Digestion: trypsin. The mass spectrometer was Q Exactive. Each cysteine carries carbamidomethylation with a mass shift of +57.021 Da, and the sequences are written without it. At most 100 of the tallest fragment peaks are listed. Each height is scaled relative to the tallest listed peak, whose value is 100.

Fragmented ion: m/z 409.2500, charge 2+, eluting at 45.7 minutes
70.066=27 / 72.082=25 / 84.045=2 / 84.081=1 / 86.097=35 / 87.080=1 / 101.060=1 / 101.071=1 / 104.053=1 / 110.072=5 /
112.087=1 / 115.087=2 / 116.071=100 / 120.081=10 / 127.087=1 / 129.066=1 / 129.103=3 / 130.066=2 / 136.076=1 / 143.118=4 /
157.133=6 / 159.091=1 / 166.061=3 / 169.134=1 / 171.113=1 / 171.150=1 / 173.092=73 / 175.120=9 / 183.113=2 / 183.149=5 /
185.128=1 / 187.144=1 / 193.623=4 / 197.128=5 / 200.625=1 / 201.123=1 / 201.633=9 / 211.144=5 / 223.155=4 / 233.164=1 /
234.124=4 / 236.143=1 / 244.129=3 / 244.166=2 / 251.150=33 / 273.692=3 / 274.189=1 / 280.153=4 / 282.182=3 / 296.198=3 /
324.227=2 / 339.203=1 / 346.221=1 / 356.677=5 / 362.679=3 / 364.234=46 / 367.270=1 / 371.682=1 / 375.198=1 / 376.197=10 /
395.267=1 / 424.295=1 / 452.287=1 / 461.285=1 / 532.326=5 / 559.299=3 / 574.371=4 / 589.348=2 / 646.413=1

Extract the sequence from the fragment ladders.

Since the precursor at m/z 409.2500 has charge 2+, its neutral mass is 816.485 Da.

y ions in order from the C-terminus, measured from water plus a proton (19.018):
y1 116.071: +97.053 = P
y2 173.092: +57.021 = G
y3 244.129: +71.037 = A
Final y -> MH+: 573.36 = a gap (residues unknown)

b ions in order from the N-terminus, measured from a proton (1.007):
b2 251.150: +250.143 = maybe H + L/I; order not shown
b3 364.234: +113.084 = L/I
b4 461.285: +97.051 = P
b5 574.371: +113.086 = L/I
Last b ion to whole peptide (MH+, less water): 225.11 = maybe P + Q; order not shown

The steps fix <gap 250.143>LPLAGP, where a mass stands for residues that they leave open. Any L could be I.

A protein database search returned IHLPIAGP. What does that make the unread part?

250.143 = IH (calculated 250.143)
Its calculated mass is 816.486 Da, and the precursor gives 816.485.

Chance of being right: 99%
What each peak is: Imm-P (70.07) | Imm-L/I (86.10) | AG-CO internal (101.07) | Imm-H (110.07) | y1 (116.07) | AG internal (129.07) | IA-CO internal (157.13) | y2 (173.09) | LP-CO internal (183.15) | IA internal (185.13) | LP internal (211.14) | a2 (223.16) | y3 (244.13) | b2 (251.15) | PIA internal (282.18) | LPI internal (324.23) | y4-H2O (339.20) | b3-H2O (346.22) | b3 (364.23) | LPIA internal (395.27) | b4 (461.29) | b5 (574.37)